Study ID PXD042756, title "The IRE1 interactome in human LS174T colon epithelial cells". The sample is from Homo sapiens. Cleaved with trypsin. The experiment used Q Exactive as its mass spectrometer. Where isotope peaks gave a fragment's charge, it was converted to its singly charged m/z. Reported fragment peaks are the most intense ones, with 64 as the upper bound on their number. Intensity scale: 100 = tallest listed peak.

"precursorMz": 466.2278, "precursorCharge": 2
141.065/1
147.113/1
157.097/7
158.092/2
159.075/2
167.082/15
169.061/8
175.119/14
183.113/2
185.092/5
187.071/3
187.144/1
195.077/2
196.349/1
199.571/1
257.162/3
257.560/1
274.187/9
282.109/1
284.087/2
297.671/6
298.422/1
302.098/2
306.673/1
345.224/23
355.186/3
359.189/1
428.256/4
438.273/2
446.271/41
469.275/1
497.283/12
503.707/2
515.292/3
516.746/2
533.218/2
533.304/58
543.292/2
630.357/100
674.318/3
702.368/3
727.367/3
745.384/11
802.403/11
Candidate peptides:
- EGS(+27.99)PSTAVR (strong)
Modified residues: formylation on S3; Chemical formula: C37H62N12O16; Bond coverage: 8 of 8; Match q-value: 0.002; Order taken from the database: none
Fragment matches: int PS-28 (157.097); y_1-17 (158.092); a_2 (159.075); int PS-18 (167.082); b_2-18 (169.061); y_1 (175.119); int PS (185.092); b_2 (187.071); y_2-17 (257.162); y_2 (274.187); b_3-18 (284.087); b_3 (302.098); y_6-18^2 (306.673); y_3 (345.224); y_4 (446.271); y_5-18 (515.292); y_5 (533.304); y_6 (630.357); y_7-18 (727.367); y_7 (745.384); y_8 (802.403)